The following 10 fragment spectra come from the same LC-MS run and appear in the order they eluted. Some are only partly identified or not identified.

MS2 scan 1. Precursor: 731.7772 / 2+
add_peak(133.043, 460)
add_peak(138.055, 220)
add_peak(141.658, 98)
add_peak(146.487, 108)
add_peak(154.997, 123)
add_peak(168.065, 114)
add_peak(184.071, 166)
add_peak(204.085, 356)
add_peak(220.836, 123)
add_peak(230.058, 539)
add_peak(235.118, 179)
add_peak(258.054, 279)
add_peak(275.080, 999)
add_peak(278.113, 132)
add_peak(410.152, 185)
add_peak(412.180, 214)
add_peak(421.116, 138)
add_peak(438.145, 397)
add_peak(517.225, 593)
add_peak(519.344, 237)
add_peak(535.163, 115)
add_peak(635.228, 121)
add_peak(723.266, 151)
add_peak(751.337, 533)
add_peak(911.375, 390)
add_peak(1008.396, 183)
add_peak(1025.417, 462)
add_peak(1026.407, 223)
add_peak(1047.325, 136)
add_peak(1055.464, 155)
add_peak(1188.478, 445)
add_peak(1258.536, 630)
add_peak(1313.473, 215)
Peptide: C[Carbamidomethyl]NYNC[Carbamidomethyl]PHPNEAS
Estimated confidence: 90%
Other candidates: -
Chemical formula: C58H83N19O22S2
Error: -0.2 ppm
From protein: CCN family member 1 (Ccn1, P18406)
Residues: 353-364
Stretches of unproven order: C1-N2, P6-H7, P8-S12
Assigned peaks:
275.08,b2
517.23,y5
751.34,y7
1025.42,y9
133.04,a1
1188.48,y10
438.15,b3
911.38,y8
258.05,b2-NH3
412.18,PNEA internal
410.15,a3
1008.40,y9-NH3
235.12,PH internal
723.27,precursor-NH3^2
421.12,b3-NH3
278.11,NY internal
635.23,b10-NH3^2
535.16,b4-NH3

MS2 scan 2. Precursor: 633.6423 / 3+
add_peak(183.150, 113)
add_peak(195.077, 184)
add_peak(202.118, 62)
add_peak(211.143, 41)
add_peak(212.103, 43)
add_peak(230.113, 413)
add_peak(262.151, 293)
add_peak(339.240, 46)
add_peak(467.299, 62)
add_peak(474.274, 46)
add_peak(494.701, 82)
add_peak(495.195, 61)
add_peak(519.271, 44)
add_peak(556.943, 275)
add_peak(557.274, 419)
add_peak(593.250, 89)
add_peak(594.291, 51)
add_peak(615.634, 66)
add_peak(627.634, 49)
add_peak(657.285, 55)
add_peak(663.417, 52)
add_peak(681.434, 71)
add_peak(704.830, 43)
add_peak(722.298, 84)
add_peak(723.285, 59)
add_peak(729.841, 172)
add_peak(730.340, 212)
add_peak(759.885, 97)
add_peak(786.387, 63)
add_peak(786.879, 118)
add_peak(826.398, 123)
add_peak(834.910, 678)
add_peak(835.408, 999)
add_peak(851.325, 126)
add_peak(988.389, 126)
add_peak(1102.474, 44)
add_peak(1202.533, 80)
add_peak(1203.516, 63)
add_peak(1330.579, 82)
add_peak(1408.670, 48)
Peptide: TQPLKQTIHEEGC[Carbamidomethyl]NSR isolated at M+1
Estimated confidence: 50%
Other candidates: TQPLKQ[Deamidated]TIHEEGC[Carbamidomethyl]NSR (25%)
The 1 Da shift has two readings: isotope or deamidation.
Assigned peaks (first sequence):
835.41,y14^2 M+1
834.91,y14^2
557.27,y14^3 M+1
230.11,b2
262.15,y2
556.94,y14^3
730.34,y12^2 M+1
729.84,y12^2
851.33,y7
988.39,y8
826.40,y14-NH3^2
183.15,PL-CO internal
593.25,y5
722.30,y6
1330.58,y11
494.70,y8^2
1202.53,y10
681.43,PLKQTI internal
786.39,y13^2
467.30,QPLK internal
202.12,a2
657.29,y11-NH3^2
627.63,precursor-NH3^3
339.24,PLK internal
212.10,b2-H2O
211.14,PL internal

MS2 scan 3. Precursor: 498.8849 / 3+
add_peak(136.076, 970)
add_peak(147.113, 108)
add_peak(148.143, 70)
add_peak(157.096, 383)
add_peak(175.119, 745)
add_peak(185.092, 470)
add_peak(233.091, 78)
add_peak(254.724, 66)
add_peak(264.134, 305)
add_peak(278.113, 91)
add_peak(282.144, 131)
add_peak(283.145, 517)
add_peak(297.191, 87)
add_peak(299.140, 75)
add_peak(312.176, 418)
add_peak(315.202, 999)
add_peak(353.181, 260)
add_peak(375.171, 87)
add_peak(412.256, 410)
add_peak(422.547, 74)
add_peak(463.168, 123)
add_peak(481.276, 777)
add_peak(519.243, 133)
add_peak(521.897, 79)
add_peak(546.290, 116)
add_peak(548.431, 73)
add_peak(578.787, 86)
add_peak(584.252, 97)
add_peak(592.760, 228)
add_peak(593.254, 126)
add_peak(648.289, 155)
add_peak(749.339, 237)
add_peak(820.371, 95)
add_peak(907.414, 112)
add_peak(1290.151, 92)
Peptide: FYYNSATGKC[Trioxidation]HR
Estimated confidence: 90%
Other candidates: -
Chemical formula: C64H91N19O21S
Error: -1.9 ppm
From protein: Tissue factor pathway inhibitor (Tfpi, O54819)
Residues: 241-252
Stretches of unproven order: F1-Y2, Y3-N4, G8-K9
Assigned peaks:
136.08,imm(Y)
175.12,y1
283.15,a2
312.18,y2
749.34,y6
592.76,y10^2
648.29,y5
463.17,y3
907.41,y8
584.25,y10-NH3^2
820.37,y7
278.11,YN internal
375.17,y6^2

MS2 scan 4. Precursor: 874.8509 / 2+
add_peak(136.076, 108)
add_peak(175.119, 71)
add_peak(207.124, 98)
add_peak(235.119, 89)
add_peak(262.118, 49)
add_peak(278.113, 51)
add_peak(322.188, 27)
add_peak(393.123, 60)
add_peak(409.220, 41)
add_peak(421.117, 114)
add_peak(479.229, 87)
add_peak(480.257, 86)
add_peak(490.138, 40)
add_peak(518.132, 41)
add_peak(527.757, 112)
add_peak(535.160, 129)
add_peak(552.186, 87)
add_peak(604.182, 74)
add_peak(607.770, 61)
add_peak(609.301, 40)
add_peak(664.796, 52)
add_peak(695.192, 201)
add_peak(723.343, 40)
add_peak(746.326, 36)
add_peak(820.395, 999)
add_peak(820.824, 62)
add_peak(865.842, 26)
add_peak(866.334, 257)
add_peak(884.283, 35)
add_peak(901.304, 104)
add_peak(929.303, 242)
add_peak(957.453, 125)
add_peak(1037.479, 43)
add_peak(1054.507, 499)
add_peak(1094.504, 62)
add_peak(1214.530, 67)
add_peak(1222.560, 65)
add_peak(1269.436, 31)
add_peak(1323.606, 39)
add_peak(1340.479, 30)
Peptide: C[Carbamidomethyl]N[Ammonia-loss]YNC[Carbamidomethyl]PHPNEASFR
Estimated confidence: 90%
Other candidates: -
Chemical formula: C73H101N23O24S2
Error: +2.4 ppm
From protein: CCN family member 1 (Ccn1, P18406)
Residues: 353-366
Stretches of unproven order: C1-N2
Assigned peaks:
820.40,y7
1054.51,y9
866.33,precursor-NH3^2
929.30,b7
695.19,b5
535.16,b4
957.45,y8
421.12,b3
527.76,y9^2
136.08,imm(Y)
901.30,a7
207.12,PH-CO internal
235.12,PH internal
479.23,y8^2
480.26,y4
175.12,y1
1214.53,y10
607.77,y10^2
393.12,a3
664.80,y11^2
278.11,YN internal
1037.48,y9-NH3
409.22,y3
518.13,b4-NH3
609.30,y5
723.34,y6
746.33,y12^2
1269.44,b10
1340.48,b11
322.19,y2
865.84,precursor-H2O^2

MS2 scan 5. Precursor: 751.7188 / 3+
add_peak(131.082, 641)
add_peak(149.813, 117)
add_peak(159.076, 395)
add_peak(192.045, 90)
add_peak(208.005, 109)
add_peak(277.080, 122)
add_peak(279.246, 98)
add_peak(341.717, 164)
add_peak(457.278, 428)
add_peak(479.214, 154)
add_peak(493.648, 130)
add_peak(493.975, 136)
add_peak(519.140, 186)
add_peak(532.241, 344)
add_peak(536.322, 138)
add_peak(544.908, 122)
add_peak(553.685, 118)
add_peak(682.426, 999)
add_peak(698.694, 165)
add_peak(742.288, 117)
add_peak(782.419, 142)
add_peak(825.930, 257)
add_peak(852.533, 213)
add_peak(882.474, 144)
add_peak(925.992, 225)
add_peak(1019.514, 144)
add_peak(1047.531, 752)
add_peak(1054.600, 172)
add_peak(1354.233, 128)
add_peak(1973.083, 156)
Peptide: SAGGESLSLHC[Carbamidomethyl]VSDGIPKPNVK isolated at M+1
Estimated confidence: 90%
Other candidates: -
Chemical formula: C95H158N28O33S
From protein: Immunoglobulin superfamily member 10 (Igsf10, Q3V1M1)
Residues: 2415-2436
Stretches of unproven order: S1-A2, G3-E5, L9-V12, S13-D14, G15-I16, P17-K18, P19-K22
Assigned peaks:
682.43,y6
1047.53,y20^2
131.08,a2
457.28,y4
159.08,b2
825.93,y15^2
925.99,y17^2
852.53,y8
1054.60,y10
698.69,y20^3
341.72,y6^2
882.47,y16^2
782.42,y14^2
536.32,PKPNV internal

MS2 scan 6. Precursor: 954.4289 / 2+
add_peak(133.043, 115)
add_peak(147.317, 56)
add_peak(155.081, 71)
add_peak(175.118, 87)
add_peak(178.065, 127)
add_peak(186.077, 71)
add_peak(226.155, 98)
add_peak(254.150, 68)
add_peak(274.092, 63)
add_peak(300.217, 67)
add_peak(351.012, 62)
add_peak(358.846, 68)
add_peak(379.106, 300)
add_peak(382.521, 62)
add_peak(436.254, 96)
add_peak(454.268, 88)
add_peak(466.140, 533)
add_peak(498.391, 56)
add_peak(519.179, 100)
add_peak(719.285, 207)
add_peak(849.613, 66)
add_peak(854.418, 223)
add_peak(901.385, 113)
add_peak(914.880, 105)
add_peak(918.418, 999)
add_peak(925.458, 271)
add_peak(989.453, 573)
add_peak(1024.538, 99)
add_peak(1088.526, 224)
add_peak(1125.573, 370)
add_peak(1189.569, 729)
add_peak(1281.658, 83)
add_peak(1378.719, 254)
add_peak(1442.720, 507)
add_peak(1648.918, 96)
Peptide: C[Carbamidomethyl]W[Dioxidation]SPGVTVAPEM[Oxidation]C[Carbamidomethyl]PIR
Estimated confidence: 30%
Other candidates: -
Assigned peaks:
918.42,y7
1189.57,y10
989.45,y8
466.14,b3
1442.72,y13
1125.57,y10-CH4SO
379.11,b2
925.46,y8-CH4SO
1378.72,y13-CH4SO
1088.53,y9
854.42,y7-CH4SO
719.29,b6
133.04,a1
901.39,b8-H2O
454.27,PGVTV internal
175.12,y1
1281.66,y12-CH4SO
155.08,PG internal
254.15,PGV internal

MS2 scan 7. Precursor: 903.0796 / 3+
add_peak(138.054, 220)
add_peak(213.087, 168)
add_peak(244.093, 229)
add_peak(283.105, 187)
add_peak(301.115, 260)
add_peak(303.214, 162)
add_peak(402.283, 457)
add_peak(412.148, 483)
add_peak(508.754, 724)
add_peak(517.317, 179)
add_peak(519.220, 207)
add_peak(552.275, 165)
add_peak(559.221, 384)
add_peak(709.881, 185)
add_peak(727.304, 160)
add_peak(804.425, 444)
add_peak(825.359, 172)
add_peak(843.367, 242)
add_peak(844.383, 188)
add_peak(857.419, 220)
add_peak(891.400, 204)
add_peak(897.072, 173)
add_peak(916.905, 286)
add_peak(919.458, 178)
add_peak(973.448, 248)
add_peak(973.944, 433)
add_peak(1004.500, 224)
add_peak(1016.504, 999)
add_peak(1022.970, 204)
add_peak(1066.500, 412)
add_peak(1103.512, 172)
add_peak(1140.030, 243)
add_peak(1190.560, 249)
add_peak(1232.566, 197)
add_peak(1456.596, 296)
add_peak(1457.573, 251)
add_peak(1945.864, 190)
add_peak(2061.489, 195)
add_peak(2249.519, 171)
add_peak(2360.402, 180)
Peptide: QDGQFSVLFTKC[Trioxidation]DSSPDSAEDVRK
Estimated confidence: 85%
Other candidates: -
Chemical formula: C112H175N31O45S
Error: +3.3 ppm
From protein: Alpha-2-HS-glycoprotein (AHSG, P12763)
Residues: 121-144
Stretches of unproven order: Q1-D2, T10-K11, C12-D13, S18-E20, R23-K24
Assigned peaks:
1016.50,y9
508.75,y9^2
412.15,b4-NH3
402.28,y3
804.43,y7
973.94,y17^2 M+1
1066.50,y19^2
559.22,b5-NH3
1456.60,y13
916.91,y16^2
301.12,b3
1190.56,y11
973.45,y17^2
1140.03,y20^2
843.37,y15^2
244.09,b2
1004.50,b9-H2O
857.42,b8-H2O
1022.97,y18^2
1232.57,y22^2
1945.86,y17
283.11,b3-H2O
517.32,y4
919.46,y8
897.07,precursor-H2O^3
1103.51,y10
213.09,PD internal
552.28,y10^2
303.21,y2

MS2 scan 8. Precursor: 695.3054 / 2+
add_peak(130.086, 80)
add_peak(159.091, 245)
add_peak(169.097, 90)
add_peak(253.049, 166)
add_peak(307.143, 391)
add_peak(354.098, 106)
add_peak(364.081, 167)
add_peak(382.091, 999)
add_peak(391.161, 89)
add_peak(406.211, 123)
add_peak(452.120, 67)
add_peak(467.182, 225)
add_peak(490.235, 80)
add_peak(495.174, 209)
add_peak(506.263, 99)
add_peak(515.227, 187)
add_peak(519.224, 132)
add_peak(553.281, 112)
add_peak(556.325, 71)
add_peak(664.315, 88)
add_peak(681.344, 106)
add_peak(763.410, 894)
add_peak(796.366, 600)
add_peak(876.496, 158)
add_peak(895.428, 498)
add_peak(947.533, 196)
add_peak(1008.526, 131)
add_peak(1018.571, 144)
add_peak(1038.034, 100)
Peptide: C[Trioxidation]TEIVDQFVC[Carbamidomethyl]K
Estimated confidence: 90%
Other candidates: -
Chemical formula: C57H92N14O22S2
Error: +0.8 ppm
From protein: Protein Wnt-5a (Wnt5a, P22725)
Residues: 370-380
Stretches of unproven order: C1-T2, C10-K11
Assigned peaks:
382.09,b3
796.37,y6
895.43,y7
307.14,y2
467.18,a4
495.17,b4
364.08,b3-H2O
253.05,b2
1008.53,y8
406.21,y3
553.28,y4
681.34,y5
354.10,a3
391.16,DQF internal
664.32,y5-NH3
130.09,y1-NH3

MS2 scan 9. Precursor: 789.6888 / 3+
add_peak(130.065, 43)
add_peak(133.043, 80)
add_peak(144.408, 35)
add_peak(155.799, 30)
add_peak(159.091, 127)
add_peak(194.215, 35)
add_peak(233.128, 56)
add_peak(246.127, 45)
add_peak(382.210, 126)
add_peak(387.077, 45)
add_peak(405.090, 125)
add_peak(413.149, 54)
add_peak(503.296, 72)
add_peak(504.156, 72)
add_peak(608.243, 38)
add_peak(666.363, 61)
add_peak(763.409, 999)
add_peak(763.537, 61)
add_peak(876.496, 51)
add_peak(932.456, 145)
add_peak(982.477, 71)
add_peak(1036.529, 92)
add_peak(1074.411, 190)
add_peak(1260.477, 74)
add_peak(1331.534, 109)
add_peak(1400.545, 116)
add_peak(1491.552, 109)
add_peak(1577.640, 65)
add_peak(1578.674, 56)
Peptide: C[Pyro-carbamidomethyl]TC[Carbamidomethyl]VGNGRGEWAC[Carbamidomethyl]IPYSQLR
Estimated confidence: 40%
Other candidates: -
Assigned peaks:
763.41,y6
1074.41,b10
932.46,y16^2
159.09,imm(W)
382.21,y6^2
405.09,b3
1491.55,b13
1331.53,b12
1036.53,y8
133.04,imm(C(cam))
1260.48,b11
503.30,y4
504.16,b4
666.36,y5
876.50,y7
387.08,b3-H2O

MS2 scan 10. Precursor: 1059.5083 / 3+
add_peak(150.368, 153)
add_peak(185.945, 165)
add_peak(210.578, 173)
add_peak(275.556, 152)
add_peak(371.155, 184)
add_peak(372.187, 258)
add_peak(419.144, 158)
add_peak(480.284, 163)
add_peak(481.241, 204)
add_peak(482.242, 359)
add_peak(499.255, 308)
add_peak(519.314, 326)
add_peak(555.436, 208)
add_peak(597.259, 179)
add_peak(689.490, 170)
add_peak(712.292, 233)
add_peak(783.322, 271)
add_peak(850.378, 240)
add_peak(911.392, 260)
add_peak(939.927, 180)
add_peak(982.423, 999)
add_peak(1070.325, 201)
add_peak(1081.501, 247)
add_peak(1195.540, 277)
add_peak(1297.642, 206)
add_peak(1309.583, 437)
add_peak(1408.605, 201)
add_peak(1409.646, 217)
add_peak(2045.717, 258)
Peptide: ASGSPVPEVSWSLPDGTVVNNVAQADDSGYR isolated at M+2
Estimated confidence: 90%
Other candidates: -
Chemical formula: C136H208N38O50
From protein: Immunoglobulin superfamily member 10 (Igsf10, Q3V1M1)
Residues: 2033-2063
Stretches of unproven order: A1-V6, P7-L13, P14-V19, S28-R31
Assigned peaks:
982.42,y9
1309.58,y12
482.24,y4
499.26,b6
1195.54,y11
783.32,y7
911.39,y8
1081.50,y10
712.29,y6
1297.64,b13
481.24,b6-H2O
597.26,y5

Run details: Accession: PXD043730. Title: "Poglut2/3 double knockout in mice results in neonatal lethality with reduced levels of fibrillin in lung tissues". Organism of origin: Mus musculus. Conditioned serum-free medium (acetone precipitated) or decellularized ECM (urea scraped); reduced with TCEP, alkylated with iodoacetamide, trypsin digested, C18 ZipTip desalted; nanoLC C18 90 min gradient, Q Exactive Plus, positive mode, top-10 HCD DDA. Proteins were subjected to digestion with trypsin. Note that fragmentation was by HCD.